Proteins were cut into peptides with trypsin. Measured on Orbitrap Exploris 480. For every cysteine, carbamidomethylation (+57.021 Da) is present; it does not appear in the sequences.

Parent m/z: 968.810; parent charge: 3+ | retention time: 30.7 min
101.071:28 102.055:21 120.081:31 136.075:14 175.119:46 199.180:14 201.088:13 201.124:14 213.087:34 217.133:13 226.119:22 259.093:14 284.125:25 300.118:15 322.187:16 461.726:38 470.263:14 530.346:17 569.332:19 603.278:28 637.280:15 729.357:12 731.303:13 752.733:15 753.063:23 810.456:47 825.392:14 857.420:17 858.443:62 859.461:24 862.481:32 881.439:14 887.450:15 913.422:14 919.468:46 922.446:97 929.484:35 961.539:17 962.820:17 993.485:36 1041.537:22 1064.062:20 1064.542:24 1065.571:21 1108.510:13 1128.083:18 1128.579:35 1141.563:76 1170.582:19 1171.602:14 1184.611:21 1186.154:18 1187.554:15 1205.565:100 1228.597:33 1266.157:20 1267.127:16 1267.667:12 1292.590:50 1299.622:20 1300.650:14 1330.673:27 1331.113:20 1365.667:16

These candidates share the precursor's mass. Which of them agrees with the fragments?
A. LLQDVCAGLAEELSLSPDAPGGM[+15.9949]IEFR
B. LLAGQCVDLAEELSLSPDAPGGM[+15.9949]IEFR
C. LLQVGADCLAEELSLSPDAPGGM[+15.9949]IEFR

The peptide is LLQDVCAGLAEELSLSPDAPGGM[+15.9949]IEFR (A). The b and y ions that match come to 18 for A, 15 for B and 15 for C.

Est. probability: 0.99
Identified fragments: 101.071 -> imm(Q), 102.055 -> imm(E), 120.081 -> imm(F), 175.119 -> y1, 199.180 -> a2, 201.088 -> internal AE, 201.124 -> internal LS, 213.087 -> internal PD, 226.119 -> y3^2, 259.093 -> internal EE, 284.125 -> internal PDA, 300.118 -> internal SPD, 322.187 -> y2, 461.726 -> y8^2, 470.263 -> b4, 569.332 -> b5, 603.278 -> y11^2, 729.357 -> b6, 825.392 -> y7, 857.420 -> b8, 858.443 -> y8-CH4SO, 922.446 -> y8, 929.484 -> y9-CH4SO, 993.485 -> y9, 1041.537 -> b10, 1108.510 -> y10, 1141.563 -> y11-CH4SO, 1170.582 -> b11, 1187.554 -> y11-H2O, 1205.565 -> y11, 1228.597 -> y12-CH4SO, 1292.590 -> y12, 1299.622 -> b12, 1331.113 -> y25-NH3^2